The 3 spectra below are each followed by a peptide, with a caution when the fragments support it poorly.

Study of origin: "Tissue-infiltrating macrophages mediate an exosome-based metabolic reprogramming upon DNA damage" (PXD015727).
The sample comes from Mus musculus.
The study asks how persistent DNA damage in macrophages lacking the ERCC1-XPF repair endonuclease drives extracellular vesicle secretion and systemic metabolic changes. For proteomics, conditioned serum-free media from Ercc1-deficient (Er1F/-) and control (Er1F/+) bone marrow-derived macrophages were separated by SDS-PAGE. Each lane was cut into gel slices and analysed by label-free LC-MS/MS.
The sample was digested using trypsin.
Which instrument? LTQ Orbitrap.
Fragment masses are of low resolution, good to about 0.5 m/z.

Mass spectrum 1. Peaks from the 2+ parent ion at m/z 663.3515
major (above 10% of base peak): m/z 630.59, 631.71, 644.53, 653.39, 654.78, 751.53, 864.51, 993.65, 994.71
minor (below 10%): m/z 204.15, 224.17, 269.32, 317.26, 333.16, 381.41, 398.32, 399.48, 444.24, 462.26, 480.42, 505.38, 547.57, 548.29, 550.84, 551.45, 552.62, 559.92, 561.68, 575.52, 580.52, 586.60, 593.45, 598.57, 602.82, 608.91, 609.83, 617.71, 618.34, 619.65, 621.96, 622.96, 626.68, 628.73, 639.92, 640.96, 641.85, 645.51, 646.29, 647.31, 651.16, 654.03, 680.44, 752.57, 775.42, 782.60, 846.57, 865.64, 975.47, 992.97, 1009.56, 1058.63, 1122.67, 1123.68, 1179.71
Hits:
1. (cam)-M(ox)KEIAEAYLGK | more likely than not
2. M(ox)K(cam)EIAEAYLGK | less likely
Ions assigned (best match):
204.15,y2
317.26,y3
333.16,b2
444.24,b3-H2O
462.26,b3
480.42,y4
551.45,y5
552.62,y5 isotope
575.52,b4
680.44,y6
751.53,y7
752.57,y7 isotope
775.42,b6
864.51,y8
865.64,y8 isotope
993.65,y9
994.71,y9 isotope
1009.56,b8
1122.67,b9
1123.68,b9 isotope
1179.71,b10

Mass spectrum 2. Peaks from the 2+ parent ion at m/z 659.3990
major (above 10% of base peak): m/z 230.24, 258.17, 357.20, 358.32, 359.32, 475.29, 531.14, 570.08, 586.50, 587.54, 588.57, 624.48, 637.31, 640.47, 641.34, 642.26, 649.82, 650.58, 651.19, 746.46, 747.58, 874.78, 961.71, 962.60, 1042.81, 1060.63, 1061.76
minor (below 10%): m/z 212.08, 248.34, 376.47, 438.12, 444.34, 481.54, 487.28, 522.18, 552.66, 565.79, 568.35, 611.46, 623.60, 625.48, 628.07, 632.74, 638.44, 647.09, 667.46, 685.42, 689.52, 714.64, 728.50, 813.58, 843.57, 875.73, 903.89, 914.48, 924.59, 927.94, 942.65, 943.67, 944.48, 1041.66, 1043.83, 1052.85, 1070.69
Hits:
1. (cam)-SLVSKGTLVQTK | highly likely
Monoisotopic mass: 1316.7664 Da | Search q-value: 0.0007
Ions assigned:
230.24,a2 or y2-H2O
258.17,b2
357.20,b3
444.34,b4
475.29,y4
481.54,y9²⁺
531.14,y10²⁺
586.50,b11²⁺
611.46,b6-H2O
650.58,prec-H2O²⁺
689.52,y6
728.50,y7-H2O
746.46,y7
747.58,y7 isotope
843.57,b8
924.59,b9-H2O
942.65,b9
943.67,y9-H2O
961.71,y9
962.60,y9 isotope
1060.63,y10
1061.76,y10 isotope
1070.69,b10

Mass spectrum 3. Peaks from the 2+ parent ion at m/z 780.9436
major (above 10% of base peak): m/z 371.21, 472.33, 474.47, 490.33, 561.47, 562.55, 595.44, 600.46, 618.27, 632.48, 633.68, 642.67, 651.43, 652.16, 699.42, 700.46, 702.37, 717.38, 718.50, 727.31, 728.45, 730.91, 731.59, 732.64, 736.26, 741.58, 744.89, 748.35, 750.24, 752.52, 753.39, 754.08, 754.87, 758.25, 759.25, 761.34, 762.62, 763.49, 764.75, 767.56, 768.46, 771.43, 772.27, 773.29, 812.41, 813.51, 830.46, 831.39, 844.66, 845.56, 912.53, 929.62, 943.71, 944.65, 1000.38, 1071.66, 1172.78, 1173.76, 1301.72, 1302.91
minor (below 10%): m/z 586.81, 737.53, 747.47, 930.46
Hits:
1. (cam)-TTETQVLVASAQKK | about even
Ions assigned:
371.21,b3-H2O
472.33,b4-H2O
474.47,y4
490.33,b4
561.47,y5
562.55,y5 isotope
618.27,b5
632.48,y6
651.43,y12²⁺
699.42,b6-H2O
717.38,b6
718.50,b6 isotope
731.59,y7
732.64,y7 isotope
772.27,prec-H2O²⁺
813.51,b7-NH3
830.46,b7
831.39,b7 isotope
844.66,y8
845.56,y8 isotope
912.53,b8-NH3
929.62,b8
930.46,b8 isotope
943.71,y9
944.65,y9 isotope
1071.66,y10
1172.78,y11
1173.76,y11 isotope
1301.72,y12
1302.91,y12 isotope